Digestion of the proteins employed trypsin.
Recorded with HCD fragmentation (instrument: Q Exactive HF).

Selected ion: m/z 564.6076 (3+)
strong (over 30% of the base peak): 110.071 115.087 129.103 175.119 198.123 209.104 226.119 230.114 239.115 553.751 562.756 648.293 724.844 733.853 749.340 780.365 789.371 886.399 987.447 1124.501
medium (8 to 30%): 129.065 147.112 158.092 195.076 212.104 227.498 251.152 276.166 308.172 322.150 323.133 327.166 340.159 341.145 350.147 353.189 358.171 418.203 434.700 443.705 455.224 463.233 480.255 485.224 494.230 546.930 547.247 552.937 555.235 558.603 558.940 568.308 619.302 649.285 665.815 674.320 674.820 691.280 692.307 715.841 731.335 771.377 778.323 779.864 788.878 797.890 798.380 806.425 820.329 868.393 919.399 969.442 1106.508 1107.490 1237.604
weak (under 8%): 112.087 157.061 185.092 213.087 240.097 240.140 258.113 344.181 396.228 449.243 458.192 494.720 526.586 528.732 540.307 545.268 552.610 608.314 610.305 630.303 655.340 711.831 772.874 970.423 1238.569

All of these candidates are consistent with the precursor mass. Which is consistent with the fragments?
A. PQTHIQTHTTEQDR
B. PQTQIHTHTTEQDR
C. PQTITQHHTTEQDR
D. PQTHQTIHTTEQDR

PQTQIHTHTTEQDR, option B. Totals of matched b and y ions: 15 for A, 21 for B, 12 for C and 12 for D.

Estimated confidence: very high, 99%
Peak annotations: immonium H 110.071, immonium R-NH3 112.087, y1-NH3 158.092, y1 175.119, a2 198.123, internal QT-H2O 212.104, b2 226.119, internal QT 230.114, internal HT 239.115, internal IH 251.152, internal THT-H2O 322.150, b3 327.166, internal THT 340.159, b6-H2O++ 344.181, b6++ 353.189, internal QTQ 358.171, y3 418.203, y7-H2O++ 434.700, y7++ 443.705, b4 455.224, b8-H2O++ 463.233, internal TQIH 480.255, y8-H2O++ 485.224, y8++ 494.230, y4 547.247, y9-H2O++ 553.751, precursor-H2O+++ 558.603, precursor-NH3+++ 558.940, y9++ 562.756, b5 568.308, y10++ 619.302, y5 648.293, y11-H2O++ 674.320, y11-NH3++ 674.820, y12-H2O++ 724.844, y6-H2O 731.335, y12++ 733.853, y6 749.340, y13-H2O++ 788.878, y13-NH3++ 789.371, y13++ 797.890, b7 806.425, y7-H2O 868.393, y7 886.399, y8-H2O 969.442, y8-NH3 970.423, y8 987.447, y9-H2O 1106.508, y9-NH3 1107.490, y9 1124.501, y10 1237.604